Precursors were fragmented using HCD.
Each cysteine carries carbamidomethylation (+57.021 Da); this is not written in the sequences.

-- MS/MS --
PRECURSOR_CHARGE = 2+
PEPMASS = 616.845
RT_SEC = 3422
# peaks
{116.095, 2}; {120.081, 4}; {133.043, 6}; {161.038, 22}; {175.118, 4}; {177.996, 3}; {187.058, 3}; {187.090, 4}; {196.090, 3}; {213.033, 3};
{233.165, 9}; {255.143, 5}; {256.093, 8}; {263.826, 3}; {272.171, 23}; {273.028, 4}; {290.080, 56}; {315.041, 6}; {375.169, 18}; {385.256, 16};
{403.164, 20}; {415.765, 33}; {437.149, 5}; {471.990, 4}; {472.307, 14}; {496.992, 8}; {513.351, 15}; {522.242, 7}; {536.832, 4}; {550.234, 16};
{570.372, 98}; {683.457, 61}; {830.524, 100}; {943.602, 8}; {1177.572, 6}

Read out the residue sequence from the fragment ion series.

The neutral mass calculated from the precursor m/z 616.845 and charge 2+ is 1231.675 Da.

From a start of water plus a proton (19.018), the y ions read from the C-terminal end:
y1 175.118: +156.100 = R
y2 272.171: +97.053 = P
y3 385.256: +113.085 = L/I
y4 513.351: +128.095 = K
y5 570.372: +57.021 = G
y6 683.457: +113.085 = L/I
y7 830.524: +147.067 = F
y8 943.602: +113.078 = L/I
From the final y ion to the full peptide (MH+): 289.08 = perhaps C(+57.02) + E (order unknown)

b ions: N-terminus first, starting mass one proton (1.007):
b2 290.080: +289.073 = perhaps C(+57.02) + E (order unknown)
b3 403.164: +113.084 = L/I
b4 550.234: +147.070 = F

Sequence with mass gaps: [gap 289.073]LFLGKLPR. L = Leu or Ile.

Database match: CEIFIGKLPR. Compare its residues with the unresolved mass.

289.073 Da is C[Carbamidomethyl]E, whose residues add up to 289.073.
Total: 1231.675 Da calculated, 1231.675 Da from the precursor.

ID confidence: 99%
Labelled peaks:
120.081,Imm-F
133.043,a1
175.118,y1
255.143,y2-NH3
272.171,y2
290.080,b2
375.169,a3
385.256,y3
403.164,b3
415.765,y7²⁺
472.307,y8²⁺
513.351,y4
522.242,a4
536.832,y9²⁺
550.234,b4
570.372,y5
683.457,y6
830.524,y7
943.602,y8